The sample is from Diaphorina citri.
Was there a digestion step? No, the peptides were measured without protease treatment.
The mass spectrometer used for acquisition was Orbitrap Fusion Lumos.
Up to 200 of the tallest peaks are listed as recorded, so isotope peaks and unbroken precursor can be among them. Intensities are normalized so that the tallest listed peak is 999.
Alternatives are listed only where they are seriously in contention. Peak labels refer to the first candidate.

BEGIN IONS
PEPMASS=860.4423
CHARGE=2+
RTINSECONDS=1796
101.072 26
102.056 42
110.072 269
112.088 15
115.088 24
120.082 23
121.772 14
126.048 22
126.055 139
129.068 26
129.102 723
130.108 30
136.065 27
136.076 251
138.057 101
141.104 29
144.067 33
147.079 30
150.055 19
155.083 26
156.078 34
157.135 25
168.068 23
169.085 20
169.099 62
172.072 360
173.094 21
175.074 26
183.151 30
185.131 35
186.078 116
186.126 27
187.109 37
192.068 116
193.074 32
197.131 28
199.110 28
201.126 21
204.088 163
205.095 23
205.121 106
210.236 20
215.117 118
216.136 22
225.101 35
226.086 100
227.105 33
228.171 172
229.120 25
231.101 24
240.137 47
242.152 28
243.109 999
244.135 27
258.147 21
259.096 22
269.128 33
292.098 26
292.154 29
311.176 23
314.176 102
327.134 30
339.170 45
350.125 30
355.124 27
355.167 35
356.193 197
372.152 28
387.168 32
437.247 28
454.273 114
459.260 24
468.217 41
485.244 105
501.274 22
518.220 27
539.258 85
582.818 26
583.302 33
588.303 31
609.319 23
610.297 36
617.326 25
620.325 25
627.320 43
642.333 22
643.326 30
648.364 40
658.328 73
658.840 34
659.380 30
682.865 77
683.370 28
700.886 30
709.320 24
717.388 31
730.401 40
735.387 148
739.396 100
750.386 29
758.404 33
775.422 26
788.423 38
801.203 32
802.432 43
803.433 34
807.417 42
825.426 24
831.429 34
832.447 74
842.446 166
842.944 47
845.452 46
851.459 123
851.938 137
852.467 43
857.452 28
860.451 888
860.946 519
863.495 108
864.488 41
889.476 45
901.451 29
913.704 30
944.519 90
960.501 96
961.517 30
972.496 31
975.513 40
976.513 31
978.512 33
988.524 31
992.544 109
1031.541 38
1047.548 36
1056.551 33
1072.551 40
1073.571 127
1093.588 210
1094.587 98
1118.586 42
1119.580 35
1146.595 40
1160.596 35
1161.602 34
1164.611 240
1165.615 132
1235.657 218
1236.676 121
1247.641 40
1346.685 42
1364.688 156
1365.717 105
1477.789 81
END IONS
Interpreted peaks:
ion	m/z
y2+	205.121
y3+	292.154
y6+	648.364
y7+	735.387
y8+	863.495
y9+	992.544
y10+	1093.588
y11+	1164.611
y11++	582.818
y12+	1235.657
y13+	1364.688
y13++	682.865
y14+	1477.789
y14++	739.396
b2+	172.072
b3+	243.109
b4+	356.193
b5+	485.244
b7+	627.320
b11+	1072.551
b13++	658.328
b15++	758.404
y2-H2O+	187.109
y7-H2O+	717.388
y9-NH3+	975.513
y11-H2O+	1146.595
y12-H2O++	609.319
y13-H2O+	1346.685
y14-H2O++	730.401
b3-H2O+	225.101
b3-NH3+	226.086
b4-NH3+	339.170
b5-NH3+	468.217
b6-NH3+	539.258
b7-NH3+	610.297
a3+	215.117
prec-H2O++	851.459
prec-NH3++	851.938
prec++	860.451
int. GA-CO	101.072
int. GA	129.068
int. SS-CO	147.079
int. AT-H2O	155.083
int. AL-CO	157.135
int. AT	173.094
int. SS	175.074
int. AL	185.131
int. LS	201.126
int. KS	216.136
int. DL	229.120
int. TE	231.101
int. EK-H2O	240.137
int. GAL	242.152
int. EK	258.147
int. ALE	314.176
int. KSKD	459.260
imm(E)	102.056
y13++ iso1	683.370
prec++ iso1	860.946
y9-NH3+ iso1	976.513
y10+ iso1	1094.587
y11+ iso1	1165.615
Peptide call: NGALEAATEKSKDLSSV
Conf.: very high, 99%
Modified residues: none
Explained intensity: 56%
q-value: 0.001
From protein: Pyrroline-5-carboxylate reductase (LOC103520577, A0A1S3DKT3)
Position in protein: 83-99
Protein's organism: Diaphorina citri
Neutral mass: 1718.870 Da
Order taken from the database: N1-G2, K12-D13, S16-V17